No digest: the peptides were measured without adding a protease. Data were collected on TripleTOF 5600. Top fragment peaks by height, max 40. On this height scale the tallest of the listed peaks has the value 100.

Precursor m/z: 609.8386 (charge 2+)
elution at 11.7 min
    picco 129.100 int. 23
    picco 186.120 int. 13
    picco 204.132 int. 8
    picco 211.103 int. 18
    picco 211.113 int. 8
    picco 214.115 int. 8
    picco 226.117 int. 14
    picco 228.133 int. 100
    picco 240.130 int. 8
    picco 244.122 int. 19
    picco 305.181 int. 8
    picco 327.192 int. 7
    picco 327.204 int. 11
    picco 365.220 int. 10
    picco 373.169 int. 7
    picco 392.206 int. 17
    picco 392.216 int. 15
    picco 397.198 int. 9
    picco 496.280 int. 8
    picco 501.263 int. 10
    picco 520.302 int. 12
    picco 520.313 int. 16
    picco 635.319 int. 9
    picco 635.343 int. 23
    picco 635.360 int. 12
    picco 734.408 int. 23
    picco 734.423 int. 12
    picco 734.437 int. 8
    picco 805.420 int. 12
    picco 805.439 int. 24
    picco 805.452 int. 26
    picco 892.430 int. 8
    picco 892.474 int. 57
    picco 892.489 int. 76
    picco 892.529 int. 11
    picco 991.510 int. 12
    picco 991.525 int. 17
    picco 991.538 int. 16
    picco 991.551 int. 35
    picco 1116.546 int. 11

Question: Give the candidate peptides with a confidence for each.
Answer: LNVSAVDKSTGK
Reliability: very high

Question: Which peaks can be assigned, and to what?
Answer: 204.13 y2 | 305.18 y3 | 392.22 y4 | 520.31 y5 | 635.34 y6 | 734.41 y7 | 805.44 y8 | 892.47 y9 | 991.54 y10 | 496.28 y10^2 | 228.13 b2 | 327.20 b3 | 129.10 y1-H2O | 186.12 y2-H2O | 211.10 b2-NH3 | 397.20 b4-NH3 | 214.12 NV internal | 373.17 SAVD internal